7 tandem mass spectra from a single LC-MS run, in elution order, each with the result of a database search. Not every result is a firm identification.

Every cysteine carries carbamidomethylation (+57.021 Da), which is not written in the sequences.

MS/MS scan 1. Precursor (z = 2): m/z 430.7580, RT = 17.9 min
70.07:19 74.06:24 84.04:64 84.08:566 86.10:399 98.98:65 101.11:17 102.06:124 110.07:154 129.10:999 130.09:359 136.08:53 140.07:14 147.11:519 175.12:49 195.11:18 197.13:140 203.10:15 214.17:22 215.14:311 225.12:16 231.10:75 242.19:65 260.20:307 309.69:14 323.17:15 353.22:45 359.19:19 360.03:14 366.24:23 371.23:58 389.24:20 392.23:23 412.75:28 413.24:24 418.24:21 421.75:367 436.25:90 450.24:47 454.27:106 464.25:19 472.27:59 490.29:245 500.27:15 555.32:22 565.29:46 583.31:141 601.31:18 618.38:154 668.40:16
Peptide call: ELKTEIK
Confidence: high
PTMs: none; Error: -0.0 ppm; Intensity explained: 85%
Marked peaks: 147.11 = y1 | 260.20 = y2 | 389.24 = y3 | 490.29 = y4 | 618.38 = y5 | 309.69 = y5^2 | 366.24 = y6^2 | 371.23 = b3 | 472.27 = b4 | 601.31 = b5 | 129.10 = y1-H2O | 130.09 = y1-NH3 | 242.19 = y2-H2O | 225.12 = b2-H2O | 353.22 = b3-H2O | 454.27 = b4-H2O | 583.31 = b5-H2O | 102.06 = a1 | 215.14 = a2 | 421.75 = precursor-H2O^2 | 203.10 = TE-CO internal | 231.10 = TE internal | 359.19 = KTE internal | 74.06 = imm T | 84.04 = imm E-H2O | 84.08 = imm K-NH3 | 86.10 = imm L/I | 101.11 = imm K

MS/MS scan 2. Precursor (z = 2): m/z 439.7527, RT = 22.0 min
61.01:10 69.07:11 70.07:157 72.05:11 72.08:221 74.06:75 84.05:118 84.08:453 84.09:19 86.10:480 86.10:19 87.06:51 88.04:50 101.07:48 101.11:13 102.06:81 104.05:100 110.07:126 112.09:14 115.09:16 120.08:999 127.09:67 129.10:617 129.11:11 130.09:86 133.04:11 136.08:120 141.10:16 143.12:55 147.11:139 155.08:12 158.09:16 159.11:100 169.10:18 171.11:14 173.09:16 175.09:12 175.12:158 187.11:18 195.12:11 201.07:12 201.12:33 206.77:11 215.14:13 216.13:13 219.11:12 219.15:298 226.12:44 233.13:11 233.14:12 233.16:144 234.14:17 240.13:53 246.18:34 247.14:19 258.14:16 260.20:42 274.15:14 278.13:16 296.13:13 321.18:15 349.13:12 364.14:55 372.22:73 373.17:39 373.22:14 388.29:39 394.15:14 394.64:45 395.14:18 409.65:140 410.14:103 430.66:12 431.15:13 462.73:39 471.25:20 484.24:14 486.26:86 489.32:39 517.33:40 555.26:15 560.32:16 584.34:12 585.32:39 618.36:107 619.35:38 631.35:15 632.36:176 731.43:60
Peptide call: FVDEKIK
Confidence: high
PTMs: none; Error: -0.1 ppm; Intensity explained: 60%
Marked peaks: 147.11 = y1 | 260.20 = y2 | 388.29 = y3 | 517.33 = y4 | 632.36 = y5 | 731.43 = y6 | 247.14 = b2 | 129.10 = y1-H2O | 130.09 = y1-NH3 | 219.15 = a2 | 373.17 = DEK internal | 486.26 = DEKI internal | 72.08 = imm V | 84.05 = imm E-H2O | 84.08 = imm K-NH3 | 86.10 = imm L/I | 88.04 = imm D | 101.11 = imm K | 102.06 = imm E | 120.08 = imm F

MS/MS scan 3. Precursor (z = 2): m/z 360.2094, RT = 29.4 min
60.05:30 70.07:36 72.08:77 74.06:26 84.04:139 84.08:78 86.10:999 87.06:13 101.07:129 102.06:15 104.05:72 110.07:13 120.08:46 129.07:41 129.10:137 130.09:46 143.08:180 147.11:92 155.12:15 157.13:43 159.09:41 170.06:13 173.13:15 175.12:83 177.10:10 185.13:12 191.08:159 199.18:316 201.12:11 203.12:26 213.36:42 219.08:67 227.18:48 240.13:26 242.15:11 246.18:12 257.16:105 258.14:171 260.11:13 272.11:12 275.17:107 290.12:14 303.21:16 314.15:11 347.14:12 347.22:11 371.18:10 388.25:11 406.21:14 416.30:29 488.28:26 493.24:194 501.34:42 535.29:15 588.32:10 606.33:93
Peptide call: LAGMTVK
Confidence: moderate
Lower-ranked matches: LAGMSLK (very low)
Marked peaks (best match): 147.11 = y1 | 246.18 = y2 | 347.22 = y3 | 535.29 = y5 | 606.33 = y6 | 185.13 = b2 | 242.15 = b3 | 129.10 = y1-H2O | 130.09 = y1-NH3 | 588.32 = y6-H2O | 157.13 = a2 | 260.11 = AGM internal | 272.11 = GMT-H2O internal | 290.12 = GMT internal | 72.08 = imm V | 74.06 = imm T | 84.08 = imm K-NH3 | 86.10 = imm L/I | 104.05 = imm M

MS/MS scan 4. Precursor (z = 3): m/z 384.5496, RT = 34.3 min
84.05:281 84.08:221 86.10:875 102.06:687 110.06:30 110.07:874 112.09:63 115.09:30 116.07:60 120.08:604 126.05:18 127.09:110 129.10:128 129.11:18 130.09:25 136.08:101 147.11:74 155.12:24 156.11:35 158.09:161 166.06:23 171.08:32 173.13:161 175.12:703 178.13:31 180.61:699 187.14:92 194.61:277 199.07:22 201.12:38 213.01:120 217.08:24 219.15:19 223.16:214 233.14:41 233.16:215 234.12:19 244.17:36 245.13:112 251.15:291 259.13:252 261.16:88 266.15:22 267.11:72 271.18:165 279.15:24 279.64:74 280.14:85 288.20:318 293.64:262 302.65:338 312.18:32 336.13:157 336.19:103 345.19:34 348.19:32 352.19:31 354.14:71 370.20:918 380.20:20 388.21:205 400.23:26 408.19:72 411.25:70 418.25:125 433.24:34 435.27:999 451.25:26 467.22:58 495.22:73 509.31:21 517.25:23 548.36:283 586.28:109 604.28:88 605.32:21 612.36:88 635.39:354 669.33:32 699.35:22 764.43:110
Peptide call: no reliable match

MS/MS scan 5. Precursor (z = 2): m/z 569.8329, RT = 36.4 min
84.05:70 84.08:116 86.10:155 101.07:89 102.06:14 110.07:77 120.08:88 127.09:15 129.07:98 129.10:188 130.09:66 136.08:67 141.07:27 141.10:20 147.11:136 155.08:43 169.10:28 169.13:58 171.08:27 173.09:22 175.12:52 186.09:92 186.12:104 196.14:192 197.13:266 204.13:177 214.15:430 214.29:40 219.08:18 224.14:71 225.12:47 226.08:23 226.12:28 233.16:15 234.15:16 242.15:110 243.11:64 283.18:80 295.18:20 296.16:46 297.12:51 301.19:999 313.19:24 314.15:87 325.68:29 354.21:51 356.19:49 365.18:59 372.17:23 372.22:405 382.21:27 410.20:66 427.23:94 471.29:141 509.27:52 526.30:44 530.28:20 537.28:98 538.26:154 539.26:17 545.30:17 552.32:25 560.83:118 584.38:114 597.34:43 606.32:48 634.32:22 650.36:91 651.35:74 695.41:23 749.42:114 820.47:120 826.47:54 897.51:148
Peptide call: unassigned

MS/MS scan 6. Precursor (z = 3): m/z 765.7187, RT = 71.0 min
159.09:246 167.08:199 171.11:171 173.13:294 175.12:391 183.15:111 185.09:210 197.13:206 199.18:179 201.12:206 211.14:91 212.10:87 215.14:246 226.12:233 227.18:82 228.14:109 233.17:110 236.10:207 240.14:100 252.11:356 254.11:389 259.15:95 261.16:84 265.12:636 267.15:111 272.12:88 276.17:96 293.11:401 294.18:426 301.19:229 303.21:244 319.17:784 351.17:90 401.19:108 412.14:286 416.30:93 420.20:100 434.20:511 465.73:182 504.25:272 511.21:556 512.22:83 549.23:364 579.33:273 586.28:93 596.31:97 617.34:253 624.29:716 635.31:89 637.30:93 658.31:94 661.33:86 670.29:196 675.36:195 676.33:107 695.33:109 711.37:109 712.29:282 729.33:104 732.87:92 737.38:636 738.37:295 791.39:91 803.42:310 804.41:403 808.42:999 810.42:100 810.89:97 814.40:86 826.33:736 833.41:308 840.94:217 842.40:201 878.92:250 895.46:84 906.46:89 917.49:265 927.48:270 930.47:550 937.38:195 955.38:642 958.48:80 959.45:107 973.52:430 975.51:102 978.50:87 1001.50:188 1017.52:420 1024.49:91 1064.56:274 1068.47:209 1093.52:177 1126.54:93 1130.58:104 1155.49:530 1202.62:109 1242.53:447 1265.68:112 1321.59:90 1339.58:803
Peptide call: no reliable match

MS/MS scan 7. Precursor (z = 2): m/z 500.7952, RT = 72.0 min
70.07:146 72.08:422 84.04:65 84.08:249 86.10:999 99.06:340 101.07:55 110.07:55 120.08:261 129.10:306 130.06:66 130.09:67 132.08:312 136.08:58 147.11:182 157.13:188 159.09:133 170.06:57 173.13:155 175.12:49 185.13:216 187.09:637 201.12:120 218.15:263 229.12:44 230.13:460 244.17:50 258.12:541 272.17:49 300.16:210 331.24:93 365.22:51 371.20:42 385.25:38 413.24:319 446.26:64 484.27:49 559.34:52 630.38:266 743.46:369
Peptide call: AWLAIDIAK
Confidence: high
PTMs: none; Error: +0.5 ppm; Intensity explained: 64%
Marked peaks: 147.11 = y1 | 218.15 = y2 | 331.24 = y3 | 446.26 = y4 | 559.34 = y5 | 630.38 = y6 | 743.46 = y7 | 258.12 = b2 | 371.20 = b3 | 129.10 = y1-H2O | 130.09 = y1-NH3 | 201.12 = y2-NH3 | 230.13 = a2 | 157.13 = LA-CO internal | 185.13 = LA internal | 229.12 = ID internal | 300.16 = AID internal | 413.24 = LAID internal | 84.08 = imm K-NH3 | 86.10 = imm L/I | 159.09 = imm W

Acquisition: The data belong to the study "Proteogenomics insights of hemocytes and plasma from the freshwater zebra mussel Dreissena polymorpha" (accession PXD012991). The analysed material came from Dreissena polymorpha. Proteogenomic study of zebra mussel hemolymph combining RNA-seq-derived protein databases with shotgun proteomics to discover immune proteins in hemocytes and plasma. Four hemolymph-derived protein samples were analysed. Proteins were subjected to digestion with trypsin. Acquisition was done on Q Exactive.